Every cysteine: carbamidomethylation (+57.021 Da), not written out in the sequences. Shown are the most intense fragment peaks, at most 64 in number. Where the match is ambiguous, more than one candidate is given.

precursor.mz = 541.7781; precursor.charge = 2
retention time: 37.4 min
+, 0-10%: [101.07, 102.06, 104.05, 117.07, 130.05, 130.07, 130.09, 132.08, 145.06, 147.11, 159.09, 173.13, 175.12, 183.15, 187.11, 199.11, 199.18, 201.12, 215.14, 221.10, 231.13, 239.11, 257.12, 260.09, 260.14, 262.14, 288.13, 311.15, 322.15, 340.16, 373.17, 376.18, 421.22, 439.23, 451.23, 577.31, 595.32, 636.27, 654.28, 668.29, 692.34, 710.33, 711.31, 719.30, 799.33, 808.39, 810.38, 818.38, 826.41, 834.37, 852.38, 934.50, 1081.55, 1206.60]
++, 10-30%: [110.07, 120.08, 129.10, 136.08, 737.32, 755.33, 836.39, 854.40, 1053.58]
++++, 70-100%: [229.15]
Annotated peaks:
110.07  imm(H)
117.07  a2
145.06  b2
173.13  int VT-CO
201.12  int VT
221.10  int TH-H2O
229.15  y2
239.11  int TH
260.09  b3
322.15  int THT-H2O
340.16  int THT
439.23  int VTHT
636.27  b7-H2O
654.28  b7
737.32  b8-H2O
755.33  b8
826.41  a9
836.39  b9-H2O
854.40  b9
Assignment: SGDGVTHTVPI
Probability: 0.98
Modifications: none; Intensity explained: 51%; Observed mass: 1081.542 Da

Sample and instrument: The sample originates from Mus musculus. FACS-sorted cells or tissue homogenised in 6 M guanidine HCl, 80% acetonitrile precipitation, HLB µElution SPE, reduction and alkylation; nano-flow LC-MS/MS on Q Exactive Plus, data-dependent acquisition, PEAKS identification. Proteolytic digestion was not part of the sample preparation.